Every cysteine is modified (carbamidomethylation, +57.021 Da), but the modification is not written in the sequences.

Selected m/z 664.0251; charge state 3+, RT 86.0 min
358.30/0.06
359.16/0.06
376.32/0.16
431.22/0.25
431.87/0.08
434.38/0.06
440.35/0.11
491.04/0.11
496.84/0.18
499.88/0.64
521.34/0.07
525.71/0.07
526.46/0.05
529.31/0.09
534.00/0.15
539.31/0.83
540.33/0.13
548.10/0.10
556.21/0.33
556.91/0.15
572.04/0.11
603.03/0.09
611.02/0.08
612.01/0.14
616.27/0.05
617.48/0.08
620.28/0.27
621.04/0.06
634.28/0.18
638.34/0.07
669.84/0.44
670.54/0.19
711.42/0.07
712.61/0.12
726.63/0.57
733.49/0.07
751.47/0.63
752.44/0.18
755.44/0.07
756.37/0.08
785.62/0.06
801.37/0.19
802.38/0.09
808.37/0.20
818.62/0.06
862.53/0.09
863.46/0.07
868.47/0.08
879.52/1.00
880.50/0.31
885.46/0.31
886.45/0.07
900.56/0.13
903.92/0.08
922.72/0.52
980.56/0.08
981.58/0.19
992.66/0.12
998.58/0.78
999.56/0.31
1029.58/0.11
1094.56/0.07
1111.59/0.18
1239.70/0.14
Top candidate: IGSVDQNGNLIQVIYQTK (high)
Mods: none
Formula: C87H144N24O29
Calculated monoisotopic mass: 1989.0531 Da
Share of listed intensity explained: 72%
Bonds covered: 8 of 17
Species: Mesomycoplasma hyopneumoniae
Order not fixed by the main ion series: I1-N9, Q16-T17
Explained peaks:
mz,ion
358.30,y3-H2O
359.16,y3-NH3
376.32,y3
434.38,b9-H2O(2+)
440.35,y7(2+)
496.84,y8(2+)
499.88,b10(2+)
521.34,y4-H2O
539.31,y4
540.33,y4 M+1
556.21,b11(2+)
620.28,b12(2+)
669.84,b13(2+)
726.63,b14(2+)
733.49,y6-H2O
751.47,y6
752.44,y6 M+1
808.37,b15(2+) or y14-H2O(2+)
862.53,y7-NH3
868.47,b9-NH3
879.52,y7
880.50,y7 M+1
885.46,b9
886.45,b9 M+1
922.72,b17(2+)
980.56,b10-H2O
992.66,y8
998.58,b10
999.56,b10 M+1
1094.56,b11-NH3
1111.59,b11
1239.70,b12

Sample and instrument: Species in the dataset: Mesomycoplasma hyopneumoniae 232 and Mycoplasma feriruminatoris. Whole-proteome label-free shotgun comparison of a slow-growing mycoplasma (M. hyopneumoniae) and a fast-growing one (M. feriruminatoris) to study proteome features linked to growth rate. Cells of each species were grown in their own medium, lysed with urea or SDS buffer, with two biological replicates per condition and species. Conditions of this sample: strain: 232; material: cells; medium: Hayflick medium without glucose with 0.5% sodium pyruvate; time: 48 h growth. enzyme=trypsin. Precursors were fragmented using CID; instrument: LTQ Orbitrap Velos. Fragment masses are of low resolution, good to about 0.5 m/z.